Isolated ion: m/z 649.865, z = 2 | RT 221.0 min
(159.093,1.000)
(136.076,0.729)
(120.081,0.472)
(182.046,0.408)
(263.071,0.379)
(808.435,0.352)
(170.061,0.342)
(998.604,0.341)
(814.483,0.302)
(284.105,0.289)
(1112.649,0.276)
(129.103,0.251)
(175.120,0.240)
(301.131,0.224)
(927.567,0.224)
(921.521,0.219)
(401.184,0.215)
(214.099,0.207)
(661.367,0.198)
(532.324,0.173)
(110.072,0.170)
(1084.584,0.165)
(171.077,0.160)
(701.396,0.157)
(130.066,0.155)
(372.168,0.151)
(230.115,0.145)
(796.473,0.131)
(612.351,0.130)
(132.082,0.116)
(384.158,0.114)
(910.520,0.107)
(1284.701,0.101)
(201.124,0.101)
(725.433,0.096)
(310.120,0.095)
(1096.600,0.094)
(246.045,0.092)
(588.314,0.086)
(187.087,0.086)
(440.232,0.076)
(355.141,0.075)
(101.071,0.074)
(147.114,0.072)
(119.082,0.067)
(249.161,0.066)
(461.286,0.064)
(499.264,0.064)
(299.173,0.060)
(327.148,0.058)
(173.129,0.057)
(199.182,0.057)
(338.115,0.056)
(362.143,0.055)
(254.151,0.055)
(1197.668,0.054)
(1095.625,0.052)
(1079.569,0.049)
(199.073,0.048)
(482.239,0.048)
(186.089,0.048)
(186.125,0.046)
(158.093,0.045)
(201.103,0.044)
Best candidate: WNALLLRNDIA
Estimated confidence: 0.99
Other contenders: none close
Chemical formula: C59H95N17O16
Monoisotopic mass: 1297.7143 Da
Explained intensity: 33%
Measured neutral mass: 1297.715 Da
Residues the ladder does not order: R7-D9, I10-A11
Labelled peaks: [(588.314, "y5"), (701.396, "y6"), (814.483, "y7"), (927.567, "y8"), (998.604, "y9"), (1112.649, "y10"), (301.131, "b2"), (372.168, "b3"), (1096.600, "b9"), (796.473, "y7-H2O"), (1095.625, "y10-NH3"), (284.105, "b2-NH3"), (355.141, "b3-NH3"), (1079.569, "b9-NH3"), (299.173, "int NAL"), (499.264, "int LRND"), (159.093, "imm. W")]

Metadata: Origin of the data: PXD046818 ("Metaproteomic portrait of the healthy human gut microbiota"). The protein sample was treated with trypsin for digestion. How were the spectra acquired? On orbitrap, using HCD.